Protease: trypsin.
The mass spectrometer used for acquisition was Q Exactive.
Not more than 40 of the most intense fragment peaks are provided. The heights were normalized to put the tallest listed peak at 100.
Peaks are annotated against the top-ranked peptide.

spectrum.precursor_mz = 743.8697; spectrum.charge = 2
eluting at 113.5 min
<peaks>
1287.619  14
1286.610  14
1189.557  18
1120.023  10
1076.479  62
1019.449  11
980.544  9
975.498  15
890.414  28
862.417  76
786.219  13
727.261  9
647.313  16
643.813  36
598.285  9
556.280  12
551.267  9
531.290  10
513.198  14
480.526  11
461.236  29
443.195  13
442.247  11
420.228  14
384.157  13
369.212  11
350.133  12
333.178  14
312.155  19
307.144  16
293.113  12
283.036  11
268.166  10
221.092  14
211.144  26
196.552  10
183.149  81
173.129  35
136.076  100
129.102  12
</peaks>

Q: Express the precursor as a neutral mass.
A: Take the m/z, subtract 1.00728, multiply what remains by 2, and you get 1485.725 Da.

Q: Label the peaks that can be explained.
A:
m/z 1076.48: y10
m/z 643.81: y12^2
m/z 173.13: a2
m/z 461.24: y5
m/z 890.41: y8
m/z 1189.56: y11
m/z 647.31: y6
m/z 1287.62: y12 13C
m/z 1286.61: y12
m/z 333.18: y3
m/z 129.10: y1-H2O
m/z 1019.45: y9
m/z 268.17: internal PLG

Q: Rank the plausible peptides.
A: SIPLGEGWWGAGEK
How sure: firm, 99%

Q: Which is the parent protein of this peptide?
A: Epoxide hydrolase 1 (LOC115596303, A0A671YVR0), residues 180 to 193.

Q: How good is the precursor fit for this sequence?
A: -0.3 ppm, based on a calculated m/z of 743.8699.

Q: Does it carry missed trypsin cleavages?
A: It has none.